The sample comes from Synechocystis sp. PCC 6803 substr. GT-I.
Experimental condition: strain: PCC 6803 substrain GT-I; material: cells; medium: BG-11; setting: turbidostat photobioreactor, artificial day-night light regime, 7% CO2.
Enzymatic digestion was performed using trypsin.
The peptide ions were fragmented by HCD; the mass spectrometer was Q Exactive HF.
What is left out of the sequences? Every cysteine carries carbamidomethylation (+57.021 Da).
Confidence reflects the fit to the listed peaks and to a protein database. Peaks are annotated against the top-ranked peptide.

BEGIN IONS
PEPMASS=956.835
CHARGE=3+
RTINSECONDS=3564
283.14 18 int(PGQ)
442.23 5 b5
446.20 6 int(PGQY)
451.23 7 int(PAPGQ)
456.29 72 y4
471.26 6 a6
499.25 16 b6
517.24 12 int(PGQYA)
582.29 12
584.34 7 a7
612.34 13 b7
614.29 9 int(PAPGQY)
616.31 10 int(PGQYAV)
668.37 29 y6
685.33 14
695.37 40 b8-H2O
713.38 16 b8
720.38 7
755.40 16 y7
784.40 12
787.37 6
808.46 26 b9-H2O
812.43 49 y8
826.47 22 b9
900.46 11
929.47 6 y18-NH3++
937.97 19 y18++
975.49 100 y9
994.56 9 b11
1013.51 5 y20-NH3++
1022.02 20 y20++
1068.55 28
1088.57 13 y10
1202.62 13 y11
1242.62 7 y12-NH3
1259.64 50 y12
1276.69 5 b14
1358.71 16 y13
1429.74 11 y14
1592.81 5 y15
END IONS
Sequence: IAGAEGITIPAPGQYAVGNIYGSPDPLAR - 0.99
Theoretical neutral mass: 2867.4818 Da
Share of listed intensity explained: 88%
Backbone bonds with an ion: 17 of 28
Protein match: Ferredoxin-dependent glutamate synthase 1 (gltB, P55037)
Location: 100-128
Taxon: Synechocystis sp.
Residues the ladder does not order: I1-E5, P10-A11, P12-Q14, P24-D25, P26-R29